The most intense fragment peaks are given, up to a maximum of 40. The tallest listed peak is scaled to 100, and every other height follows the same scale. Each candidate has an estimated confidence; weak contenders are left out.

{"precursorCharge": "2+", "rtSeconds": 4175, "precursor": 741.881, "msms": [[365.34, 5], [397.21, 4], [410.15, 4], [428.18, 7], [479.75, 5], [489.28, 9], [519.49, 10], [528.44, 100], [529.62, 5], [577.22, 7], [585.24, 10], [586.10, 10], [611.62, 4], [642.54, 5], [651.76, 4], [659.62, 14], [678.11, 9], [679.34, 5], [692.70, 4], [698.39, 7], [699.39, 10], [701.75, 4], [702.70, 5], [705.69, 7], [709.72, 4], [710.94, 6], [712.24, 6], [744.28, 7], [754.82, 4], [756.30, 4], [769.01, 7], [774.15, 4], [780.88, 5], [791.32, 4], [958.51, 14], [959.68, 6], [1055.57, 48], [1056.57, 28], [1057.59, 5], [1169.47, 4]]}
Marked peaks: b4-H2O at 410.15; b4 at 428.18; y9^2+ at 479.75; y4 at 489.28; y10-H2O^2+ at 519.49; y10^2+ at 528.44; y11^2+ or y5-NH3 at 585.24; y9 at 958.51; y9 iso1 at 959.68; y10 at 1055.57; y10 iso1 at 1056.57
Potential peptides:
1. ELANPPSDGISNLR - 90%
Elemental formula: C62H103N19O23; Theoretical neutral mass: 1481.7474 Da; Matched intensity: 59%; Bond coverage: 3 of 13; Precursor neutral mass: 1481.747 Da; Order not fixed by the main ion series: E1-N4, P6-I10, S11-R14

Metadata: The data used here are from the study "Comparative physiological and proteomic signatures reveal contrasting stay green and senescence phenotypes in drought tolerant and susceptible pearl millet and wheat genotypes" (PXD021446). Species listed for the study: Triticum aestivum and [Pennisetum] glaucum subsp. monodii. Recorded for this sample: extract: total protein, SDS-PAGE pre-fractionated, in-gel tryptic digest. Protease: trypsin. Acquisition: CID on LTQ Orbitrap Elite. Fragment tolerance: 0.5 m/z.